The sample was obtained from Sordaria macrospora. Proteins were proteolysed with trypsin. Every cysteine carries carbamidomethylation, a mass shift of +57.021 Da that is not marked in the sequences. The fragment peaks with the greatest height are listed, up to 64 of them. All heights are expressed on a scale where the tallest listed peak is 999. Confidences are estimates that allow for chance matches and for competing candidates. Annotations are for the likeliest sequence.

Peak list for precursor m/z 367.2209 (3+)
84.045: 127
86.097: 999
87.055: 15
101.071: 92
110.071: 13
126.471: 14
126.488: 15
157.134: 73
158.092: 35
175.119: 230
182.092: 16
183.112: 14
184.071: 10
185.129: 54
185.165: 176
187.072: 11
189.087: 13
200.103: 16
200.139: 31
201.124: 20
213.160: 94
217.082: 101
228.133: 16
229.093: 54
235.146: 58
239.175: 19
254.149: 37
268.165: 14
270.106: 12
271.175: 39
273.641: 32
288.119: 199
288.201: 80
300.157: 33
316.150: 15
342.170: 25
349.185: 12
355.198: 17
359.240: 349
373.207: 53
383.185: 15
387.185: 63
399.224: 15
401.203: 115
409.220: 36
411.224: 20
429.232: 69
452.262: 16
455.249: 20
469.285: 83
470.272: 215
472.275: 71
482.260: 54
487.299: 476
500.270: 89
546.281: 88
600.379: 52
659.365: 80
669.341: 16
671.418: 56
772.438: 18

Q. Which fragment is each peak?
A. 175.119 [y1] | 288.201 [y2] | 359.240 [y3] | 487.299 [y4] | 600.379 [y5] | 671.418 [y6] | 213.160 [b2] | 429.232 [b4] | 500.270 [b5] | 158.092 [y1-NH3] | 271.175 [y2-NH3] | 469.285 [y4-H2O] | 470.272 [y4-NH3] | 411.224 [b4-H2O] | 482.260 [b5-H2O] | 185.165 [a2] | 472.275 [a5] | 157.134 [internal AI-CO] | 183.112 [internal VT-H2O] | 185.129 [internal AI] | 187.072 [internal DA] | 189.087 [internal TD-CO] | 200.103 [internal QA] | 201.124 [internal VT] | 217.082 [internal TD] | 270.106 [internal TDA-H2O] | 288.119 [internal TDA] | 300.157 [internal DAI] | 316.150 [internal VTD] | 387.185 [internal VTDA] | 401.203 [internal TDAI] | 84.045 [Q-NH3 immonium] | 86.097 [L/I immonium] | 101.071 [Q immonium]

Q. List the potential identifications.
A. LVTDAIQAIR 0.99